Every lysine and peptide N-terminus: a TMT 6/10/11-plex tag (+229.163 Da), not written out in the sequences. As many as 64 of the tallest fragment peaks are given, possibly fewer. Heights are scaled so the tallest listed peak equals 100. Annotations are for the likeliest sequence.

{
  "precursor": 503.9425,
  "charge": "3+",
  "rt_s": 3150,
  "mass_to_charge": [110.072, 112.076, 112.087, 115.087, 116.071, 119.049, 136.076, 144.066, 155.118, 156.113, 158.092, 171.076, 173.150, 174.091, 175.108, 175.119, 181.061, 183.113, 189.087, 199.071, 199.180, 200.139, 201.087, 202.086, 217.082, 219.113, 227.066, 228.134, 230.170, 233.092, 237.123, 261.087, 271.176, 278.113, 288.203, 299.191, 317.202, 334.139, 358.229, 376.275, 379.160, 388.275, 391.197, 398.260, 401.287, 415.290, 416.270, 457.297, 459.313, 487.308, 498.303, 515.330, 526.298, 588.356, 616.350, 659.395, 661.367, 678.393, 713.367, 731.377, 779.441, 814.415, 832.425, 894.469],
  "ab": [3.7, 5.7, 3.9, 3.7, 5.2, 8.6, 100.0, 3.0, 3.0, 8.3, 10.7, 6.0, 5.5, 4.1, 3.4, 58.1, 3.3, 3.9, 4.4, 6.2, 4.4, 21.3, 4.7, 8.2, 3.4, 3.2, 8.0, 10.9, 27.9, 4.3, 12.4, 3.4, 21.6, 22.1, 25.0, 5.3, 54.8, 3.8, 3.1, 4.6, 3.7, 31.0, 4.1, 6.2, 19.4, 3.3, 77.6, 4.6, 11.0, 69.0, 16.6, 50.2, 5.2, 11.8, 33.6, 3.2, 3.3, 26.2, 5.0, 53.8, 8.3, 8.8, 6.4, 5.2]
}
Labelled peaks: 175.119: y1, 288.203: y2, 401.287: y3, 515.330: y4, 678.393: y5, 779.441: y6, 894.469: y7, 317.202: b1, 416.270: b2, 487.308: b3, 616.350: b4, 731.377: b5, 832.425: b6, 158.092: y1-NH3, 271.176: y2-NH3, 498.303: y4-NH3, 661.367: y5-NH3, 398.260: b2-H2O, 713.367: b5-H2O, 814.415: b6-H2O, 388.275: a2, 459.313: a3, 588.356: a4, 189.087: int DT-CO, 199.071: int DT-H2O, 200.139: int NI-CO, 201.087: int AE, 217.082: int DT, 228.134: int NI, 278.113: int YN, 379.160: int TYN, 391.197: int YNI, 112.087: R-NH3 immonium, 136.076: Y immonium, 230.170: intact tag
Top hit: SVAEDTYNILR (almost certain)
Mods: only the fixed ones; Precursor mass error: +1.3 ppm; Backbone bonds with an ion: 10 of 10; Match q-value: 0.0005; Neutral mass: 1508.806 Da; Order not fixed by the main ion series: none

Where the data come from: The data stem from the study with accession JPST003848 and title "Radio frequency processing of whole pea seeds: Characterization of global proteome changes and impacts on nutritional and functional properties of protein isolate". Biological source: Lathyrus oleraceus subsp. oleraceus. Experimental condition: material: seed protein isolate. Digestion protease: trypsin. Acquired on Q Exactive with HCD.